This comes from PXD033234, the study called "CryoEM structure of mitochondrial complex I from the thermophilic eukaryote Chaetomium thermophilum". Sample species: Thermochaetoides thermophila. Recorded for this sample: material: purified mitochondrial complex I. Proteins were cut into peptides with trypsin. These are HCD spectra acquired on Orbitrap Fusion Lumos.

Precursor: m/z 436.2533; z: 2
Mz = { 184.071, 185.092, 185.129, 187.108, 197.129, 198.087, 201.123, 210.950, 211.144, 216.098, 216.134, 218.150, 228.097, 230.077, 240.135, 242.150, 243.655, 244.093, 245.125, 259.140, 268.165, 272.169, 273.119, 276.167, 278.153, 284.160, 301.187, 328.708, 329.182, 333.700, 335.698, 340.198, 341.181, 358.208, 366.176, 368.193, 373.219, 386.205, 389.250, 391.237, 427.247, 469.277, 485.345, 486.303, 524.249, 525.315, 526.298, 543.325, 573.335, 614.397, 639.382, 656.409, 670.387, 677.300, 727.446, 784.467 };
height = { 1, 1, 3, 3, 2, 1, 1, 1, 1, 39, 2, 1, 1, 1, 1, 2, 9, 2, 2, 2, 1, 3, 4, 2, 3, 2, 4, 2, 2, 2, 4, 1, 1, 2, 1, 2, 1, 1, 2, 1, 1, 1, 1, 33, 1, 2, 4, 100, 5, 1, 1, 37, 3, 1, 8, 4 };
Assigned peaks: 276.17 (y2+ +TR); 389.25 (y3+ +L); 486.30 (y4+ +P); 243.66 (y4++); 543.33 (y5+ +G); 272.17 (y5++); 656.41 (y6+ +L); 328.71 (y6++); 727.45 (y7+ +A); 784.47 (y8+ +G); 216.10 (b3+ +SGA); 329.18 (b4+ +L); 386.21 (b5+ +G); 259.14 (y2-NH3+); 469.28 (y4-NH3+); 525.32 (y5-H2O+); 526.30 (y5-NH3+); 639.38 (y6-NH3+); 198.09 (b3-H2O+); 368.19 (b5-H2O+); 301.19 (a4+); 358.21 (a5+); 427.25 (precursor-H2O++); 185.13 (internal AL); 211.14 (internal PL); 242.15 (internal GAL); 268.17 (internal LGP)
Ranking: {"SGALGPLTR": "99%"}
Elemental formula: C37H66N12O12
Calculated mass: 870.4923 Da
Precursor error: -0.3 ppm
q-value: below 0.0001
Organism: Chaetomium thermophilum